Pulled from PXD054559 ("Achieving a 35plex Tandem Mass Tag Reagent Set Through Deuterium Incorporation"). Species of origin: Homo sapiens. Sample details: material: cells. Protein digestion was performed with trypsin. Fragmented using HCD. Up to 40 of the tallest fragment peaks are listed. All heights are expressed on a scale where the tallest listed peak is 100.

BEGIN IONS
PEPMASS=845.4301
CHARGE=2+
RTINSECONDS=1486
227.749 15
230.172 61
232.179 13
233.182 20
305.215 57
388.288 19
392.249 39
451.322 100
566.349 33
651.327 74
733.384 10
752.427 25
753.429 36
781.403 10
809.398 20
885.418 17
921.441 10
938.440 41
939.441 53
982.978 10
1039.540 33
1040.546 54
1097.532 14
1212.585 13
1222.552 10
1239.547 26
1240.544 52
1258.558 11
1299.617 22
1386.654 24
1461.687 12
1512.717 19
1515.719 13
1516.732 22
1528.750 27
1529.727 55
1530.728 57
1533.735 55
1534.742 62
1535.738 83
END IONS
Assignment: [TMTpro]-SSGDGTEWDK[TMTpro]
Posterior probability: 99%
Modified residues: a TMTpro tag on the N-terminus and a TMTpro tag on K10; Molecular formula: C60[13C]14H114N14[15N]4O26; Monoisotopic mass: 1688.8503 Da; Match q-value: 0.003; Residues the ladder does not order: S2-D4, G5-T6
Fragment assignments: y1 +K[TMTpro] (451.322) | y2 +D (566.349) | y3 +W (752.427) | y6 +GTE (1039.540) | b1 +[TMTpro]-S (392.249) | b4 +SGD (651.327) | b6 +GT (809.398) | b7 +E (938.440) | b9 +WD (1239.547) | a6 (781.403) | whole tag (305.215)